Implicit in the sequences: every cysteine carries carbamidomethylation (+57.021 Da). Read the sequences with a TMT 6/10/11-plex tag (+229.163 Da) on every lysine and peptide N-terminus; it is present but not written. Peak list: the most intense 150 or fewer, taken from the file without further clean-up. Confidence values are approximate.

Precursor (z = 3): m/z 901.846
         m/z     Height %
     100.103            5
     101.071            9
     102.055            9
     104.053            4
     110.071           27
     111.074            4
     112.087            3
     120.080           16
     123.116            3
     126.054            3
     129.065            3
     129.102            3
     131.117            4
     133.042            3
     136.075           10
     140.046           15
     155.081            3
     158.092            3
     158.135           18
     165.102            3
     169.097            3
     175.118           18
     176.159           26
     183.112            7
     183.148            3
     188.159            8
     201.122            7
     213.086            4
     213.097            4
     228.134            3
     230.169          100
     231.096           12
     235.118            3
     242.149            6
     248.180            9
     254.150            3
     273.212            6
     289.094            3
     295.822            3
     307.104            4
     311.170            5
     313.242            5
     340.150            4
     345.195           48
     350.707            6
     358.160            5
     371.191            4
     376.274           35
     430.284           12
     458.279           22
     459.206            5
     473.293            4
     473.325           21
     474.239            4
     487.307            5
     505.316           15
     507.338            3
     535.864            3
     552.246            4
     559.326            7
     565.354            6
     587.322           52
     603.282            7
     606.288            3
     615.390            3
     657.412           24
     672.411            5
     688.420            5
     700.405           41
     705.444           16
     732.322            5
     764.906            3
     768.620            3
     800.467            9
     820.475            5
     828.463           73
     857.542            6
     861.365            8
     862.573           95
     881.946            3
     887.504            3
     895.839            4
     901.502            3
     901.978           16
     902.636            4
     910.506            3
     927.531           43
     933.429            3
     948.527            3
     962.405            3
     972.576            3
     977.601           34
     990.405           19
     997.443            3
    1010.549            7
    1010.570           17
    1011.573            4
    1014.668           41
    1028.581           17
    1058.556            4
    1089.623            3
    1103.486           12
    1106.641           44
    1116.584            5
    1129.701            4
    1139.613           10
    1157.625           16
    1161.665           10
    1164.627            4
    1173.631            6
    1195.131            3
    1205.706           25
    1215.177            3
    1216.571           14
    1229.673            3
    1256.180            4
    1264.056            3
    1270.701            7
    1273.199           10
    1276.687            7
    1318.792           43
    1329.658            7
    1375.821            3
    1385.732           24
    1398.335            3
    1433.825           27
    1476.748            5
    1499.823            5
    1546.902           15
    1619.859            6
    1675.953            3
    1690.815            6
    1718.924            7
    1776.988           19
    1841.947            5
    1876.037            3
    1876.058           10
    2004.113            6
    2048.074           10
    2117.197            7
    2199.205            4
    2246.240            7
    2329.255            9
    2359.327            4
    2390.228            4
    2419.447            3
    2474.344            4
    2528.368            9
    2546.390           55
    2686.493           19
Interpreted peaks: 230.169 -> tag ion, 862.573 -> y3, 828.463 -> b5, 587.322 -> b3, 345.195 -> b1, 1106.641 -> y5, 927.531 -> b6, 1318.792 -> y7, 700.405 -> b4, 376.274 -> y1, 977.601 -> y4, 1433.825 -> y8, 1205.706 -> y6, 1385.732 -> b10, 458.279 -> b2, 1776.988 -> y11, 1028.581 -> b7, 1010.570 -> b7-H2O, 1157.625 -> b8, 505.316 -> y2, 1546.902 -> y9, 231.096 -> TE internal, 430.284 -> a2, 1139.613 -> b8-H2O, 1876.058 -> y12, 102.055 -> Imm-E, 800.467 -> a5, 101.071 -> Imm-Q, 2117.197 -> y14, 559.326 -> a3, 183.112 -> VT-H2O internal, 1270.701 -> b9, 201.122 -> VT internal, 2246.240 -> y15, 242.149 -> LQ internal, 2004.113 -> y13, 487.307 -> y2-H2O, 358.160 -> EID internal, 459.206 -> TEID internal, 672.411 -> a4, 1841.947 -> b14, 1164.627 -> b16++, 213.086 -> TE-H2O internal, 340.150 -> EID-H2O internal, 473.293 -> DK internal, 2199.205 -> b15, 371.191 -> ELQ internal, 895.839 -> prec-H2O+++, 1011.573 -> b7-H2O isotope, 2359.327 -> y16, 228.134 -> QV internal, 1089.623 -> y5-NH3, 910.506 -> b6-NH3, 1675.953 -> y10
ID: DIELQVTEIDLVEDKEK
Confidence: high
Mods: only the fixed ones
Explained intensity: 58%
Backbone bonds with an ion: 16 of 16
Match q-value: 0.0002
Protein: Lethal giant larvae homologue 2 domain-containing protein (NEMVEDRAFT_v1g85009, A7RKR7)
Protein positions: 537-553
Residues whose order the peaks leave open: none

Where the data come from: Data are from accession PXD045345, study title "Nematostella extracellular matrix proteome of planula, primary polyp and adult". Organism of origin: Nematostella vectensis. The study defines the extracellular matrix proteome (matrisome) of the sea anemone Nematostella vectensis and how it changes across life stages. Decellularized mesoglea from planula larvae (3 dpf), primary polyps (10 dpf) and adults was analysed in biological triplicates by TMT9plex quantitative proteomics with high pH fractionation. Experimental condition: material: decellularized mesoglea (extracellular matrix). Protease: trypsin. Tandem mass spectra were obtained on Q Exactive.